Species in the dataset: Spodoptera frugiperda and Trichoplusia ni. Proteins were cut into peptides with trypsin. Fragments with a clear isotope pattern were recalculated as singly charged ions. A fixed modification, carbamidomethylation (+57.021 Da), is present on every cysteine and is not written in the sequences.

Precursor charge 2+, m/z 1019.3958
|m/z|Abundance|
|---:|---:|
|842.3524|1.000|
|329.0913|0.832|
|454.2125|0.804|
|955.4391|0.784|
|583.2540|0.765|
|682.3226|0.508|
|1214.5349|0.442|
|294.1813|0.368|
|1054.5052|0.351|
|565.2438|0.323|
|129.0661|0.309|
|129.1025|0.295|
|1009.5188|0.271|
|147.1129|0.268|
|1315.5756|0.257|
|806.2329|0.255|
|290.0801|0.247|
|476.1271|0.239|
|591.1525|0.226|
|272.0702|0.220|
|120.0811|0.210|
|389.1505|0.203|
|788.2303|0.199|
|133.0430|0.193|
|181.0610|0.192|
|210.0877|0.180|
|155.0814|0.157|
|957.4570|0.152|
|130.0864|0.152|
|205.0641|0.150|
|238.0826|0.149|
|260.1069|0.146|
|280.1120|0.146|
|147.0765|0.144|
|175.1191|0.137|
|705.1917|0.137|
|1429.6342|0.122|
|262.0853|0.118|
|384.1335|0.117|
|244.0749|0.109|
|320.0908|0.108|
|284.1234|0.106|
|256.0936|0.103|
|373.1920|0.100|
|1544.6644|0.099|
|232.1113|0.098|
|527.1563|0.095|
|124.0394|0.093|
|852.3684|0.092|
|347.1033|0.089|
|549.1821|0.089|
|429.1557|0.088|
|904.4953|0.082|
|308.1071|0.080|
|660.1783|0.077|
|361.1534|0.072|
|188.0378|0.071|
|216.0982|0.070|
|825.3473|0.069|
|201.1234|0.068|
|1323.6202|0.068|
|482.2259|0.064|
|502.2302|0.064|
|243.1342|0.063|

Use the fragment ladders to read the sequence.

In neutral form, the 2+ precursor at m/z 1019.3958 has a mass of 2036.777 Da.

y ladder as read from the C-terminus, with water plus a proton (19.018) as the base:
y1 147.1129: +128.0951 = K
y2 294.1813: +147.0684 = F
y3 454.2125: +160.0312 = C(+57.02)
y4 583.2540: +129.0415 = E
y5 682.3226: +99.0686 = V
y6 842.3524: +160.0298 = C(+57.02)
y7 955.4391: +113.0867 = L/I
y8 1054.5052: +99.0661 = V
y9 1214.5349: +160.0297 = C(+57.02)
y10 1315.5756: +101.0407 = T
y11 1429.6342: +114.0586 = N
y12 1544.6644: +115.0302 = D
MH+ exceeds the last y ion by 493.12, corresponding to an unread stretch

Here is the b series, read from the N-terminus and starting from a proton (1.007):
b2 290.0801: +289.0728 = a gap that fits C(+57.02) + E (order open)
b3 347.1033: +57.0232 = G

Between the cleavages of b 347.1033 and y 1544.6644, by the precursor mass: 147.02 = M(+15.99)

Together the steps give {289.0728}GM[Oxidation]DNTCVLCVECFK, with each open stretch written as its mass. Each L may be isoleucine.

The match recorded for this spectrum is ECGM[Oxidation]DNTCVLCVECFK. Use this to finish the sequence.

EC[Carbamidomethyl] accounts for the 289.0728 gap (calc. 289.073).
Calculated mass 2036.777 Da; observed 2036.777 Da.

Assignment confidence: 99%
Fragment matches: imm. F 120.08, y1-H2O 129.10, y1-NH3 130.09, imm. C(cam) 133.04, y1 147.11, GM[Oxidation] internal 205.06, NT internal 216.10, CV-CO internal 232.11, CV internal 260.11, a2 262.09, b2-H2O 272.07, CF-CO internal 280.11, b2 290.08, y2 294.18, CF internal 308.11, GM[Oxidation]D internal 320.09, b3-H2O 329.09, b3 347.10, TCV internal 361.15, CVL internal 373.19, CVE internal 389.15, y3 454.21, b4-H2O 476.13, LCVE internal 502.23, CVEC internal 549.18, y4-H2O 565.24, y4 583.25, b5-H2O 591.15, y5 682.32, b6-H2O 705.19, y6 842.35, y7 955.44, y8 1054.51, y9 1214.53, y10 1315.58, y11 1429.63, y12 1544.66